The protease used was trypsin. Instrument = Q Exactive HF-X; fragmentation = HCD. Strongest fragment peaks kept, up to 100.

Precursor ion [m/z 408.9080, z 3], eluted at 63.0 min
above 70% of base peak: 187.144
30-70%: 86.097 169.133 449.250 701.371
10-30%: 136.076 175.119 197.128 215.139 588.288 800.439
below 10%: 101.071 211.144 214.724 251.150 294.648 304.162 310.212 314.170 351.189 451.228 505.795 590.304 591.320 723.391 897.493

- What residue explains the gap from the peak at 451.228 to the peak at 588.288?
  Subtraction gives 137.060, which matches the residue mass of histidine (H) (137.059).

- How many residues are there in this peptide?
  It has 10 residues.

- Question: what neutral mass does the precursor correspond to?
  That works out to 1223.702 Da: (m/z − 1.00728) × 3.

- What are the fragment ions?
  86.097: immonium L/I | 175.119: y1 | 187.144: a2 | 197.128: b2-H2O | 211.144: internal LP | 215.139: b2 | 251.150: internal LH | 294.648: y4²⁺ | 304.162: y2 | 310.212: b3-H2O | 351.189: y5²⁺ | 449.250: y7²⁺ | 451.228: y3 | 505.795: y8²⁺ | 588.288: y4 | 701.371: y5 | 800.439: y6 | 897.493: y7

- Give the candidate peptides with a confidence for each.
  TLLPVLHFER [0.99]

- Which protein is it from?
  F-box only protein 5 (Fbxo5, Q7TSG3), residues 165 to 174.

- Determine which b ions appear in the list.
  b2.